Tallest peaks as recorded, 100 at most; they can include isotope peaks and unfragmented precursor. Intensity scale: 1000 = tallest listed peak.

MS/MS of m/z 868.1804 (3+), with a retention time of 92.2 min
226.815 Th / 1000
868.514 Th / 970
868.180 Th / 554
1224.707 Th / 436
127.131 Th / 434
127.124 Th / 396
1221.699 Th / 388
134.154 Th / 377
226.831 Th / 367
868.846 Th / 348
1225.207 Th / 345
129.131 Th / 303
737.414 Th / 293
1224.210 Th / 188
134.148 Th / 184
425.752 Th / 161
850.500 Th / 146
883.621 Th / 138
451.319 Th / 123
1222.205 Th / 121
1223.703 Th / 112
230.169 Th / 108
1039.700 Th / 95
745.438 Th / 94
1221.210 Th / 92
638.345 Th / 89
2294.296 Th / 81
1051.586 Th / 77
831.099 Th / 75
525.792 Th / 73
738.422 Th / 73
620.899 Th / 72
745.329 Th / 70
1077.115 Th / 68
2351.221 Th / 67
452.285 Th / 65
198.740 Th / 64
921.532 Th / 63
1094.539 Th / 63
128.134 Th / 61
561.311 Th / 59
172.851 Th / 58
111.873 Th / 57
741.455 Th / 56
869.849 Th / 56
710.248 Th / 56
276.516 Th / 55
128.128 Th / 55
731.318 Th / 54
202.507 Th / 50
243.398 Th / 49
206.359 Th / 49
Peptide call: [+304.2071]-FGEVIAEAIEEAGVK[+304.2071]K[+304.2071]
Est. probability: 99%
Close rivals: none
Mods: a TMTpro tag on the N-terminus, a TMTpro tag on K15 and a TMTpro tag on K16
Monoisotopic mass: 2601.5199 Da
Precursor error: -0.2 ppm
Share of listed intensity explained: 51%
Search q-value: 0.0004
From protein: Putative nucleoside-diphosphate-sugar epimerase (Bd3174, Q6MII3)
Protein positions: 85-100
Observed mass: 2601.519 Da
Order taken from the database: G2-E3, E7-A8, I9-A12, G13-V14
Fragment ions:
m/z 868.514: parent+++ isotope
m/z 868.180: parent+++
m/z 127.131: tag reporter
m/z 127.124: tag reporter
m/z 134.154: tag reporter
m/z 868.846: parent+++ 2nd isotope
m/z 129.131: tag reporter
m/z 737.414: b4+
m/z 134.148: tag reporter
m/z 850.500: b5+
m/z 883.621: y2+
m/z 451.319: y1+
m/z 1039.700: y4+
m/z 638.345: b3+
m/z 738.422: b4+ isotope
m/z 452.285: b1+
m/z 921.532: b6+
m/z 128.134: tag reporter
m/z 741.455: y8++
m/z 128.128: tag reporter

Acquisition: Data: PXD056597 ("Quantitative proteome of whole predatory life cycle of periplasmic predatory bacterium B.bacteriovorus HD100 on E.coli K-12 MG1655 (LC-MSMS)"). The analysed material came from Bdellovibrio bacteriovorus HD100. The peptides come from proteins digested with trypsin. Mass spectrometer: Orbitrap Fusion Lumos.